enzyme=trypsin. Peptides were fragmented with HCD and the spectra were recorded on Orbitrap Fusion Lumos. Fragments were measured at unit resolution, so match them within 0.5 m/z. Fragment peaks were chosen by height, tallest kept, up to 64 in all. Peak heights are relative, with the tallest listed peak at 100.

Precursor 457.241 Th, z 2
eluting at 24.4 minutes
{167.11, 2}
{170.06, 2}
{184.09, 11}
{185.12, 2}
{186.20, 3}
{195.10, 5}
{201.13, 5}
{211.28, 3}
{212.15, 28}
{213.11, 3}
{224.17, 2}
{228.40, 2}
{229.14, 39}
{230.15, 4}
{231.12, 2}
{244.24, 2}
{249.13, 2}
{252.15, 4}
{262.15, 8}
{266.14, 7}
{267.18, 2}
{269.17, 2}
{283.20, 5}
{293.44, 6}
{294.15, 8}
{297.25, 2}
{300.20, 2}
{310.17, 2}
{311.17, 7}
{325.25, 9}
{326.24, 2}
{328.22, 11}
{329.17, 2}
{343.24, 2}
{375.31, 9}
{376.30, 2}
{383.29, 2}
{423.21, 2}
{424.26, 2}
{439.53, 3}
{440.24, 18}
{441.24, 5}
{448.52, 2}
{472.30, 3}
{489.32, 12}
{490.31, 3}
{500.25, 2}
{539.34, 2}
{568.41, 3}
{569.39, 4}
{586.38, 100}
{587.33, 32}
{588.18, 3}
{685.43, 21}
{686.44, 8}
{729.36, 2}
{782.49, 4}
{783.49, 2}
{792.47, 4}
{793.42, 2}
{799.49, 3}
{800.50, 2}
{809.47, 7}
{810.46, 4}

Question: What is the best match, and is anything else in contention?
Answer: NNVPNIDK - 99%

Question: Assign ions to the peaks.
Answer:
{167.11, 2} n/a
{170.06, 2} n/a
{184.09, 11} n/a
{185.12, 2} n/a
{186.20, 3} n/a
{195.10, 5} n/a
{201.13, 5} a2+
{211.28, 3} n/a
{212.15, 28} b2-NH3+
{213.11, 3} n/a
{224.17, 2} n/a
{228.40, 2} n/a
{229.14, 39} b2+
{230.15, 4} n/a
{231.12, 2} n/a
{244.24, 2} y2-H2O+
{249.13, 2} n/a
{252.15, 4} n/a
{262.15, 8} y2+
{266.14, 7} n/a
{267.18, 2} n/a
{269.17, 2} n/a
{283.20, 5} n/a
{293.44, 6} n/a
{294.15, 8} n/a
{297.25, 2} n/a
{300.20, 2} n/a
{310.17, 2} n/a
{311.17, 7} b3-NH3+
{325.25, 9} n/a
{326.24, 2} n/a
{328.22, 11} b3+
{329.17, 2} n/a
{343.24, 2} n/a
{375.31, 9} y3+
{376.30, 2} y3+ M+1
{383.29, 2} n/a
{423.21, 2} n/a
{424.26, 2} n/a
{439.53, 3} n/a
{440.24, 18} n/a
{441.24, 5} n/a
{448.52, 2} n/a
{472.30, 3} y4-NH3+
{489.32, 12} y4+
{490.31, 3} y4+ M+1
{500.25, 2} n/a
{539.34, 2} b5+
{568.41, 3} y5-H2O+
{569.39, 4} y5-NH3+
{586.38, 100} y5+
{587.33, 32} y5+ M+1
{588.18, 3} n/a
{685.43, 21} y6+
{686.44, 8} y6+ M+1
{729.36, 2} n/a
{782.49, 4} y7-NH3+
{783.49, 2} y7-NH3+ M+1
{792.47, 4} n/a
{793.42, 2} n/a
{799.49, 3} y7+
{800.50, 2} y7+ M+1
{809.47, 7} n/a
{810.46, 4} n/a